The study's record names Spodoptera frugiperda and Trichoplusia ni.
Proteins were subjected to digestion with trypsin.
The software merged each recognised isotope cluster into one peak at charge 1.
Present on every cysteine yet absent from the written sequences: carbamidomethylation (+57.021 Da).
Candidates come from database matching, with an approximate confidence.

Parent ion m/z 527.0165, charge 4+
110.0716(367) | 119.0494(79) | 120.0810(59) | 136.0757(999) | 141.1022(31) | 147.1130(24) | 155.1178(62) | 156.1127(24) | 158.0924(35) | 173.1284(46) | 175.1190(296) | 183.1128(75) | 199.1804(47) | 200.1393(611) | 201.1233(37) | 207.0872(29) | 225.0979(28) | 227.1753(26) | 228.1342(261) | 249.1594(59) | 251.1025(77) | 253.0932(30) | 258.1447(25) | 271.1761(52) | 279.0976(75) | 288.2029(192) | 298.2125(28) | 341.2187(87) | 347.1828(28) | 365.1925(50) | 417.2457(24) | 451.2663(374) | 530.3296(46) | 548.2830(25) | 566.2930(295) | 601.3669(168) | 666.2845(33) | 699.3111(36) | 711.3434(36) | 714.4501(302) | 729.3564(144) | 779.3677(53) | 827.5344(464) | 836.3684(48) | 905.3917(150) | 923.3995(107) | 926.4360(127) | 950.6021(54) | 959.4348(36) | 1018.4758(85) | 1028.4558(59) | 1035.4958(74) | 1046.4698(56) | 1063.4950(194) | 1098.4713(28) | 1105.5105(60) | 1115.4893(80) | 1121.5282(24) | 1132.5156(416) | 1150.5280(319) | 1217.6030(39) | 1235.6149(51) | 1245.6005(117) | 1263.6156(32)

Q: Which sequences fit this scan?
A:
1. NLHDGELFHSILYDYIR - 0.99

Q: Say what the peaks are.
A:
y(1)+ +R 175.12
y(2)+ +I 288.20
y(3)+ +Y 451.27
y(4)+ +D 566.29
y(5)+ +Y 729.36
b(2)+ +NL 228.13
b(3)+ +H 365.19
b(6)+ +DGE 666.28
b(7)+ +L 779.37
b(8)+ +F 926.44
b(9)+ +H 1063.50
b(10)+ +S 1150.53
b(11)+ +I 1263.62
y(1)-NH3+ 158.09
y(2)-NH3+ 271.18
y(4)-H2O+ 548.28
y(5)-H2O+ 711.34
b(3)-H2O+ 347.18
b(9)-NH3+ 1046.47
b(10)-H2O+ 1132.52
b(11)-H2O+ 1245.60
a(2)+ 200.14
a(9)+ 1035.50
a(11)+ 1235.61
int. SI-CO 173.13
int. SI-H2O 183.11
int. IL-CO 199.18
int. SI 201.12
int. HS-H2O 207.09
int. HS 225.10
int. IL 227.18
int. YD-CO 251.10
int. HD 253.09
int. YD 279.10
H immonium 110.07
F immonium 120.08
Y immonium 136.08

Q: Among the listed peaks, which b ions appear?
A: b2, b3, b6, b7, b8, b9, b10 and b11.

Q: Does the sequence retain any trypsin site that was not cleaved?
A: Missed sites: 0.